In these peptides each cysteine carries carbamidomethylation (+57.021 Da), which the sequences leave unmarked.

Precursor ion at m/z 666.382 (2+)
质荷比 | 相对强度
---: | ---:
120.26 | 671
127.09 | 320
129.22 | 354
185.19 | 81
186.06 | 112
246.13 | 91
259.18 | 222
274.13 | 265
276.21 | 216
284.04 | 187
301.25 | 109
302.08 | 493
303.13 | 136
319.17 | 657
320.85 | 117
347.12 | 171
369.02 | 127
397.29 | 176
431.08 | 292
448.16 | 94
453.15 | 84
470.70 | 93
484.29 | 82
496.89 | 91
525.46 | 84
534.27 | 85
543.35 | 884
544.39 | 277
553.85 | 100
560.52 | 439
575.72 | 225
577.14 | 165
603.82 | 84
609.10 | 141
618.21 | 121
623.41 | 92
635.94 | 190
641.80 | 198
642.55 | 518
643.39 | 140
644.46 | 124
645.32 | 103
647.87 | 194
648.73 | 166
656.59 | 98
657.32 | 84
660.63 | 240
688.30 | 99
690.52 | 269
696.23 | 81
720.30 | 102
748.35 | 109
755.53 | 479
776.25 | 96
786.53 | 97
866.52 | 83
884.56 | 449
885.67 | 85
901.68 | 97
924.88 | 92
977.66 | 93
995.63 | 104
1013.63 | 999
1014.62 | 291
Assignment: (carb)-FKEEIVPVTVK
P(correct): 50%
Lower-ranked matches: FK(carb)EEIVPVTVK (prob. 40%)
Measured neutral mass: 1330.749 Da
Peak identities under the best match: imm(F) (120.26); y1-H2O (129.22); y2 (246.13); b2-H2O (301.25); b2-NH3 (302.08); b2 (319.17); y3 (347.12); b3 (448.16); y5 (543.35); y5 isotope (544.39); y6 (642.55); y6 isotope (643.39); precursor-H2O++ (657.32); y7 (755.53); y8-H2O (866.52); y8 (884.56); y8 isotope (885.67); y9-H2O (995.63); y9 (1013.63); y9 isotope (1014.62)

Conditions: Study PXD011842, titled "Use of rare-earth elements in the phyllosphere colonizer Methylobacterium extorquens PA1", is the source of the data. This sample is of Methylorubrum extorquens PA1 origin. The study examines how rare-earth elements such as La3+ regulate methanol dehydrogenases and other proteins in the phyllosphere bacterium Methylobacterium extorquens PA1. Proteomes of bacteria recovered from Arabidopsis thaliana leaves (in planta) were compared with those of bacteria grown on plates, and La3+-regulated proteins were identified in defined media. Experimental condition: strain: PA1; material: bacterial cells; setting: in planta (Arabidopsis thaliana phyllosphere). Peptides were produced with trypsin as the protease. Fragmentation was carried out by HCD, with Orbitrap Fusion as the instrument. Fragments were measured at unit resolution, so match them within 0.5 m/z.